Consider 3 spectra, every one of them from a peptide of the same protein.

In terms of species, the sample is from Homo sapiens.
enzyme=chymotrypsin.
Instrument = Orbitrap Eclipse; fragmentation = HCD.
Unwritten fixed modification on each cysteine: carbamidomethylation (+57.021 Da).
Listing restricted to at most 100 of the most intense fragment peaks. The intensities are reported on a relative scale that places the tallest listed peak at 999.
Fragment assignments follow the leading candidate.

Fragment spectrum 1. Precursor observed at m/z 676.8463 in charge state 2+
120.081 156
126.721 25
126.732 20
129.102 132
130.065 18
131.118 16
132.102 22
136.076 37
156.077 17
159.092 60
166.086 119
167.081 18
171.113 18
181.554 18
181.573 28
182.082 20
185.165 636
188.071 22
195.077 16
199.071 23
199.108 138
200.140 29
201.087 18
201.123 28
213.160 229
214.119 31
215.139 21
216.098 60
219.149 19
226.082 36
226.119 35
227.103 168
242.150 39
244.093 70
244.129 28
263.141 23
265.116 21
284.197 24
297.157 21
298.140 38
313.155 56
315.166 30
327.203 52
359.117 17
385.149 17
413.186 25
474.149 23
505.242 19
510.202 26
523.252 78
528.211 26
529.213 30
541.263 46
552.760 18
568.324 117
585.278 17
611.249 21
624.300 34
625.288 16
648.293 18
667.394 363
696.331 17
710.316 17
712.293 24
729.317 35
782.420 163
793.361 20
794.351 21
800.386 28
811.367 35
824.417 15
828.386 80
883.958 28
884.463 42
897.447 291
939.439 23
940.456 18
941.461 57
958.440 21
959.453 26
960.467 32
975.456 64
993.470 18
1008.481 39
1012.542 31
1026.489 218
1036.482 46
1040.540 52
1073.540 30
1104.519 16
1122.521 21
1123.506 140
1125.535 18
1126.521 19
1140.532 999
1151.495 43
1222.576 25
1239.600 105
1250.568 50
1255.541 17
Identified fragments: 166.09 -> y1; 313.16 -> y2; 568.32 -> y4; 667.39 -> y5; 782.42 -> y6; 897.45 -> y7; 1026.49 -> y8; 1140.53 -> y9; 1239.60 -> y10; 213.16 -> b2; 327.20 -> b3; 941.46 -> b8; 1040.54 -> b9; 1008.48 -> y8-H2O; 1122.52 -> y9-H2O; 1123.51 -> y9-NH3; 1222.58 -> y10-NH3; 185.17 -> a2; 1012.54 -> a9; 214.12 -> int VN; 216.10 -> int NE-CO; 226.08 -> int NE-H2O; 244.09 -> int NE; 359.12 -> int NED; 474.15 -> int NEDD; 120.08 -> imm(F)
Sequence: LVNEDDVRVFF
Probability correct: 99%
Could also be: none

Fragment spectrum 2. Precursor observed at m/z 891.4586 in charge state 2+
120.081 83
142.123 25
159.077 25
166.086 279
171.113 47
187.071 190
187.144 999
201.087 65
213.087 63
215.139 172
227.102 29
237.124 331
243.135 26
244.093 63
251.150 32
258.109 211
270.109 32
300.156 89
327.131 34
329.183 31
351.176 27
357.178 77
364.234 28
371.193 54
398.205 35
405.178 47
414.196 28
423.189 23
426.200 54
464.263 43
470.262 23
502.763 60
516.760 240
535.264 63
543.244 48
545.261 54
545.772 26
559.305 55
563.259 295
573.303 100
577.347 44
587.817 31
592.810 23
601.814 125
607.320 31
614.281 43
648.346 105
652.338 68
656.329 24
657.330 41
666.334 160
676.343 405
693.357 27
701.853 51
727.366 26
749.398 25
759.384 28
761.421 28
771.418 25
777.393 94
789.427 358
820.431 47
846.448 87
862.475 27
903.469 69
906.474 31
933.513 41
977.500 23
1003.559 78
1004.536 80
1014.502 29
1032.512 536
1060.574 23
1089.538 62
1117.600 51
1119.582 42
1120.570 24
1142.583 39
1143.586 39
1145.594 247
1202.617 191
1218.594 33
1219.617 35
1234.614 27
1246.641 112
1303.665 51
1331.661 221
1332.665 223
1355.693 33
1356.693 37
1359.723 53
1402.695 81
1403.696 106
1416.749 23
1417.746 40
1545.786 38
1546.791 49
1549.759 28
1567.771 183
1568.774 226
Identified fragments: 166.09 -> y1; 237.12 -> y2; 423.19 -> y4; 1142.58 -> y11; 1355.69 -> y14; 1567.77 -> y16; 215.14 -> b2; 777.39 -> b8; 1003.56 -> b10; 1060.57 -> b11; 1117.60 -> b12; 559.31 -> b12 2+; 1246.64 -> b13; 1359.72 -> b14; 1416.75 -> b15; 1545.79 -> b16; 405.18 -> y4-H2O; 1549.76 -> y16-H2O; 759.38 -> b8-H2O; 187.14 -> a2; 749.40 -> a8; 244.09 -> int GGE; 258.11 -> int GEA; 270.11 -> int PDG; 300.16 -> int GEI; 327.13 -> int PDGG; 351.18 -> int GGVH; 357.18 -> int IGGE; 364.23 -> int HII; 371.19 -> int IGEA; 426.20 -> int PDGGV; 563.26 -> int PDGGVH; 120.08 -> imm(F); 1143.59 -> y11 isotope; 1356.69 -> y14 isotope; 1417.75 -> b15 isotope; 1546.79 -> b16 isotope; 1568.77 -> y16 isotope
Sequence: TIPDGGVHIIGGEIGEAF
Probability correct: 99%
Could also be: none

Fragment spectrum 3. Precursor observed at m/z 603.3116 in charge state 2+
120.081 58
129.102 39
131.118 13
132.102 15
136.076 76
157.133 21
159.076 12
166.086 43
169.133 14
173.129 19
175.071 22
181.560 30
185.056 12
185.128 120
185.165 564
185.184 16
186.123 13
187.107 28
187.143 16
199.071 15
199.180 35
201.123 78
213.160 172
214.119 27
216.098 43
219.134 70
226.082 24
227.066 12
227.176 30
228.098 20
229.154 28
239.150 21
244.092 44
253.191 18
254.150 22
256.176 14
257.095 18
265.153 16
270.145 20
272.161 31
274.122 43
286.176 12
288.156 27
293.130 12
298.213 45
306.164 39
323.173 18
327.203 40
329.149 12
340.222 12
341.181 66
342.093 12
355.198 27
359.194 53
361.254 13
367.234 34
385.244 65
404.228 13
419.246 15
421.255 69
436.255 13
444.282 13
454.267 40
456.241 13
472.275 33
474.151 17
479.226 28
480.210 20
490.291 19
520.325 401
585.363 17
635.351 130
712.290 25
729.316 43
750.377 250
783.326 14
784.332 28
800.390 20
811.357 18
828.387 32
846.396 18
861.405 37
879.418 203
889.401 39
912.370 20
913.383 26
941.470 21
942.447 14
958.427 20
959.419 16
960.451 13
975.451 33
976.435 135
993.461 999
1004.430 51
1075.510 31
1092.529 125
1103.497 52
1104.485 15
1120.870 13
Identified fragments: 166.09 -> y1; 265.15 -> y2; 421.26 -> y3; 520.33 -> y4; 635.35 -> y5; 750.38 -> y6; 879.42 -> y7; 993.46 -> y8; 1092.53 -> y9; 213.16 -> b2; 327.20 -> b3; 456.24 -> b4; 941.47 -> b8; 404.23 -> y3-NH3; 861.41 -> y7-H2O; 975.45 -> y8-H2O; 976.44 -> y8-NH3; 1075.51 -> y9-NH3; 185.17 -> a2; 186.12 -> int VN-CO; 214.12 -> int VN; 216.10 -> int NE-CO; 226.08 -> int NE-H2O; 244.09 -> int NE; 256.18 -> int VR; 120.08 -> imm(F)
Sequence: LVNEDDVRVF
Probability correct: 99%
Could also be: none

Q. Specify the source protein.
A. RNA-binding protein 12B (RBM12B, Q8IXT5).

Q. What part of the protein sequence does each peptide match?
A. TIPDGGVHIIGGEIGEAF (27-44), LVNEDDVRVF (165-174), LVNEDDVRVFF (165-175).

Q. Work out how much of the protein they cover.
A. They cover 3% of the protein, 29 of its 1001 residues.